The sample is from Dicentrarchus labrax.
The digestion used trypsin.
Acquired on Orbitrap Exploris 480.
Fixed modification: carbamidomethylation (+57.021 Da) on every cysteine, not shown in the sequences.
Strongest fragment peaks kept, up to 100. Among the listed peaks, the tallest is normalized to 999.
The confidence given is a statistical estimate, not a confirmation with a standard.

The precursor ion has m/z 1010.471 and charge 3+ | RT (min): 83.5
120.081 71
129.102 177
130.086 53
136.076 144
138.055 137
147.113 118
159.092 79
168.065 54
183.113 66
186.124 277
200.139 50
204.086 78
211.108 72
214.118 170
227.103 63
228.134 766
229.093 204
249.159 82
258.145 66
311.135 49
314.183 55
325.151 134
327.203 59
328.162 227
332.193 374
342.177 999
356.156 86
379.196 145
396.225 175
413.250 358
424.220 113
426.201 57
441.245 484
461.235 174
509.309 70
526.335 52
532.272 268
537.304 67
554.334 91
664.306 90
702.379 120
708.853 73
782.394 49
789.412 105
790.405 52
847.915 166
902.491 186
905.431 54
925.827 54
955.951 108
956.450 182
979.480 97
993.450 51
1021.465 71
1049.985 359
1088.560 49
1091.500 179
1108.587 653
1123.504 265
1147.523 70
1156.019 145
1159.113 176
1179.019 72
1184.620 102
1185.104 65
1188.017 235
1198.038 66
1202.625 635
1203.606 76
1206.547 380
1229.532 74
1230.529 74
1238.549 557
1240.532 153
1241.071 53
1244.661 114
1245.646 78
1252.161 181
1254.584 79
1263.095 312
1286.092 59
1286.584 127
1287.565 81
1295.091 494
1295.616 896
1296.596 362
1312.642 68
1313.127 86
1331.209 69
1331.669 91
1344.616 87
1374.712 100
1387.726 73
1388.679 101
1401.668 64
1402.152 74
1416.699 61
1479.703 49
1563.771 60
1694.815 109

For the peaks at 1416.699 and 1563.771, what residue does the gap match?
Measured gap 147.072 versus residue mass 147.068: a match to phenylalanine (F).

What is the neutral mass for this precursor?
3028.391 Da, calculated as (m/z − 1.00728) × 3.

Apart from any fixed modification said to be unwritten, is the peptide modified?
Yes, namely oxidation on M8.

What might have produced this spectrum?
1) LNNVLTEM(ox)GMTDMFGDRADLSGIAEGQK 0.98

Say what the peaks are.
b(3) (342.177); b(2) (228.134); y(23)++ (1238.549); y(24)++ (1295.091); b(4) (441.245); y(23)-CH4SO++ (1206.547); y(3) (332.193); y(20)++ (1049.985); a(4) (413.250); y(24)-CH4SO++ (1263.095); int NV-CO (186.124); y(5) (532.272); y(21)++ (1123.504); y(22)++ (1188.017); int NNV (328.162); int NN (229.093); y(9) (902.491); y(18)++ M+1 (956.450); y(21)-CH4SO++ (1091.500); y(1)-H2O (129.102); y(4) (461.235); int NV (214.118); y(16)++ (847.915); b(21)-NH3++ (1156.019); b(3)-NH3 (325.151); y(24)-NH3++ (1286.584); y(7) (702.379); y(1) (147.113); y(12) (1244.661); b(4)-NH3 (424.220); y(16) (1694.815); y(18)++ (955.951); y(8) (789.412); b(5) (554.334); y(25)++ (1344.616); y(23)-H2O++ (1229.532); y(14)++ (708.853); y(22)-H2O++ (1179.019); b(2)-NH3 (211.108); immonium F (120.081); y(19)++ (1021.465); b(5)-NH3 (537.304); y(2)-NH3 (258.145); y(26)++ (1401.668); y(14) (1416.699); y(15) (1563.771); int NVL (327.203); y(24)-H2O++ (1286.092); a(3) (314.183); y(17)++ (905.431); y(1)-NH3 (130.086); b(23)-NH3++ (1241.071); a(5) (526.335); a(2) (200.139); y(11) (1088.560); y(15)++ (782.394)

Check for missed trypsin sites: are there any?
1, namely after R17.

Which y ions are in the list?
y1, y3, y4, y5, y7, y8, y9, y11, y12, y14, y15, y16, y17, y18, y19, y20, y21, y22, y23, y24, y25 and y26.

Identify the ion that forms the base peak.
m/z 342.177 is labelled b(3), which refers to the first 3 residues (LNN), charge 1+.